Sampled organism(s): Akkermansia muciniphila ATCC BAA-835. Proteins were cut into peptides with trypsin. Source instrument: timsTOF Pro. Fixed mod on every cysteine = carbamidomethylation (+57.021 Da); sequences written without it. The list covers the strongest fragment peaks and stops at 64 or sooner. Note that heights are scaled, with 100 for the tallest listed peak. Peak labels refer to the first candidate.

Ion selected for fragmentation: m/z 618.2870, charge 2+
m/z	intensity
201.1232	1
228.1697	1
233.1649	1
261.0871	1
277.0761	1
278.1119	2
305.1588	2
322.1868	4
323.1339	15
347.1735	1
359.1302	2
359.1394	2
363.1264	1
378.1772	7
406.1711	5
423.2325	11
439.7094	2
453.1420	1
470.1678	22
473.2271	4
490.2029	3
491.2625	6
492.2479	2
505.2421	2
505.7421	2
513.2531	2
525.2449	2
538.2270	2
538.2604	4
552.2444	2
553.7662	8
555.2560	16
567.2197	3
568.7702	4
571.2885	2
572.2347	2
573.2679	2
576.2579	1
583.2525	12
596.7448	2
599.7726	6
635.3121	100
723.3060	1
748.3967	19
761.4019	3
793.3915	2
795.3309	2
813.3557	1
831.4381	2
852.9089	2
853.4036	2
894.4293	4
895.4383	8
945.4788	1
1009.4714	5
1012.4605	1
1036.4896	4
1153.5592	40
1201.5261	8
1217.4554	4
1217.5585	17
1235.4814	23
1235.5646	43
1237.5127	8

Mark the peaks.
[(305.1588, "y(2)-NH3+"), (322.1868, "y(2)+"), (323.1339, "b(3)-H2O+"), (359.1394, "int. PNM[+15.9949]"), (423.2325, "y(3)+"), (439.7094, "y(7)-NH3++"), (470.1678, "b(4)-H2O+"), (505.2421, "y(8)++"), (538.2604, "y(4)+"), (553.7662, "y(9)++"), (583.2525, "b(5)-H2O+"), (635.3121, "y(5)+"), (748.3967, "y(6)+"), (795.3309, "b(7)-H2O+"), (831.4381, "y(7)-CH4SO+"), (895.4383, "y(7)+"), (945.4788, "y(8)-CH4SO+"), (1009.4714, "y(8)+"), (1235.5646, "p+")]

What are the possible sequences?
EPNM[+15.9949]LPDTFR (confident)